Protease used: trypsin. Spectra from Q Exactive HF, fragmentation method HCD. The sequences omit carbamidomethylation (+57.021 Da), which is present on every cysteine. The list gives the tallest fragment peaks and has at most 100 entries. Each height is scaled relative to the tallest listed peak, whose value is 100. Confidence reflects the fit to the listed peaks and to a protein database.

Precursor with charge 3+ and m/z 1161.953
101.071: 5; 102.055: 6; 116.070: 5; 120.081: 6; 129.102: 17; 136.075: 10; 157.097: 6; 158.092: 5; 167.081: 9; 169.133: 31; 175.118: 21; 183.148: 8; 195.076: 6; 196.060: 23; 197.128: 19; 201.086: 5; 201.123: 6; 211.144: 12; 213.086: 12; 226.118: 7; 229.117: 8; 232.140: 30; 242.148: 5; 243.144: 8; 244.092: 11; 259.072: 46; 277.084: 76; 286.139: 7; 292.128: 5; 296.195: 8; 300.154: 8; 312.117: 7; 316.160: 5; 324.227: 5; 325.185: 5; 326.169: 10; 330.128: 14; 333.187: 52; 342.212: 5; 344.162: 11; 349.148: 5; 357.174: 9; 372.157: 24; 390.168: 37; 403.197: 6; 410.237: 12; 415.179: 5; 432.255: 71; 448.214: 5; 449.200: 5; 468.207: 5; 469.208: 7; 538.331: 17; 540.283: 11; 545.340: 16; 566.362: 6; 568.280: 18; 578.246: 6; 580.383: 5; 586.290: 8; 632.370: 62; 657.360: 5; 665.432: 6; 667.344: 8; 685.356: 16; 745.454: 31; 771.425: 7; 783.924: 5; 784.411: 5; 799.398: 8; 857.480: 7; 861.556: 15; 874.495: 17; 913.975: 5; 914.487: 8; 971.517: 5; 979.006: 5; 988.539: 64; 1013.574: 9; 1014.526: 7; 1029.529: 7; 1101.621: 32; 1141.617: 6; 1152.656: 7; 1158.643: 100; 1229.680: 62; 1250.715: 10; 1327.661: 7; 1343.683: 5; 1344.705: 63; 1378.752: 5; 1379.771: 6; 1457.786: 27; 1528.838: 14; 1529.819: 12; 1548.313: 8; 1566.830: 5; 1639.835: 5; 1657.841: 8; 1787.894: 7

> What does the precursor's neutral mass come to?
Take the m/z, subtract 1.00728, multiply what remains by 3, and you get 3482.837 Da.

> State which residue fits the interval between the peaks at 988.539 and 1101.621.
The gap comes to 113.082. The residue that fits is leucine or isoleucine (L/I), residue mass 113.084.

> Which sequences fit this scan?
EM(ox)LPVVNKPLIQYGVEEALDAGLNEISIVTGR (confident)

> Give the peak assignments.
101.07 -> imm(Q), 102.06 -> a1, 129.10 -> internal GV-CO, 136.08 -> imm(Y), 157.10 -> internal GV, 158.09 -> y1-NH3, 169.13 -> internal PV-CO, 175.12 -> y1, 183.15 -> internal LP-CO, 197.13 -> internal PV, 201.09 -> internal EA, 201.12 -> internal IS, 211.14 -> internal LP, 213.09 -> b2-CH4SO, 229.12 -> internal VE, 232.14 -> y2, 242.15 -> internal IQ, 243.14 -> internal NK, 244.09 -> internal NE, 259.07 -> b2-H2O, 277.08 -> b2, 286.14 -> internal GVE, 292.13 -> internal QY, 296.20 -> internal PVV, 300.15 -> internal ALD, 312.12 -> internal EEA-H2O, 316.16 -> y3-NH3, 324.23 -> internal PLI, 326.17 -> b3-CH4SO, 330.13 -> internal EEA, 333.19 -> y3, 342.21 -> internal VNK, 349.15 -> internal QYG, 357.17 -> internal LNE, 372.16 -> b3-H2O, 390.17 -> b3, 410.24 -> internal PVVN, 415.18 -> internal GVEE, 432.26 -> y4, 448.21 -> internal QYGV, 449.20 -> internal YGVE, 469.21 -> b4-H2O, 538.33 -> internal PVVNK, 545.34 -> y5, 568.28 -> b5-H2O, 586.29 -> b5, 632.37 -> y6, 657.36 -> a6, 667.34 -> b6-H2O, 685.36 -> b6, 745.45 -> y7, 771.43 -> b13 2+, 799.40 -> b7, 874.50 -> y8, 971.52 -> y9-NH3, 988.54 -> y9, 1101.62 -> y10, 1141.62 -> y11-NH3, 1158.64 -> y11, 1229.68 -> y12, 1250.72 -> b11, 1344.71 -> y13, 1457.79 -> y14, 1528.84 -> y15